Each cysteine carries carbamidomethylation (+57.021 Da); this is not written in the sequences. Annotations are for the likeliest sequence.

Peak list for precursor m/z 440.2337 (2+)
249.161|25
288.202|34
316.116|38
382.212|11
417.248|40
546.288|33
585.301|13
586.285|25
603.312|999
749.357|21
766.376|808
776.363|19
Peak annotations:
- 603.31: y5
- 766.38: y6
- 417.25: y3
- 316.12: int. GQ[+0.9840]E
- 288.20: y2
- 546.29: y4
- 586.29: y5-NH3
- 249.16: a2
- 749.36: y6-NH3
- 585.30: y5-H2O
Candidate: LYGQ[+0.9840]ELR, 0.99
Mods: deamidation on Q4 | Calculated mass: 878.4498 Da | Matched intensity: 99% | Cleavages seen: 5 of 6 | Precursor neutral mass: 878.453 Da | Order not fixed by the main ion series: L6-R7

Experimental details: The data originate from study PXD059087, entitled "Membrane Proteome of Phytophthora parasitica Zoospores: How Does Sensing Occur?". This one is from Phytophthora nicotianae. The sample: material: zoospore flagella membrane fraction; time: zoospore stage; medium: V8 liquid medium, then 2% water agar for 7 days, zoospores released in water; extract: membrane-enriched (Mem-PER), SDS-PAGE gel band in-gel tryptic digest. Proteins were cut into peptides with trypsin. Note that the instrument was timsTOF Pro.